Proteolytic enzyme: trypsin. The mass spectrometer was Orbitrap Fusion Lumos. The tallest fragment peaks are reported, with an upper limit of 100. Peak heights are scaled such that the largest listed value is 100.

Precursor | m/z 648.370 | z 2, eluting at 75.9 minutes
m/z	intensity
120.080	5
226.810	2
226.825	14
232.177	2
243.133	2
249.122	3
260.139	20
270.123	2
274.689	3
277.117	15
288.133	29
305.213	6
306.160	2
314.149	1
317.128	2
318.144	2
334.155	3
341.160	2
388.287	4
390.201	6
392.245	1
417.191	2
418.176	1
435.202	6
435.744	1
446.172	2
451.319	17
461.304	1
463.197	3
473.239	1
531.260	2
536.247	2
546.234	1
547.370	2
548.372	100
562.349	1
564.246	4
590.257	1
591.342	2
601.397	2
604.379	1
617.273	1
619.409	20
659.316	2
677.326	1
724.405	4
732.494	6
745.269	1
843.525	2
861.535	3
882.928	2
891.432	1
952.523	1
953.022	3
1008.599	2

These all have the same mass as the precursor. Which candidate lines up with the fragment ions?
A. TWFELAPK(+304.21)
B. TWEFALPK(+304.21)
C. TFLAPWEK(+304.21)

Candidate A. Matched ions (b and y): 10 for A, 6 for B and 2 for C.

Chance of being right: 0.99
Ion assignments: 548.372 = y_2; 288.133 = b_2; 260.139 = a_2; 619.409 = y_3; 451.319 = y_1; 277.117 = int. FE; 435.202 = b_3; 732.494 = y_4; 390.201 = int. FEL; 305.213 = tag ion; 120.080 = F immonium; 564.246 = b_4; 249.122 = int. FE-28; 463.197 = int. WFE; 334.155 = int. WF; 861.535 = y_5; 270.123 = b_2-18; 1008.599 = y_6; 306.160 = int. WF-28; 601.397 = y_3-18; 243.133 = int. EL; 536.247 = a_4; 659.316 = b_5-18; 843.525 = y_5-18; 417.191 = b_3-18; 546.234 = b_4-18; 677.326 = b_5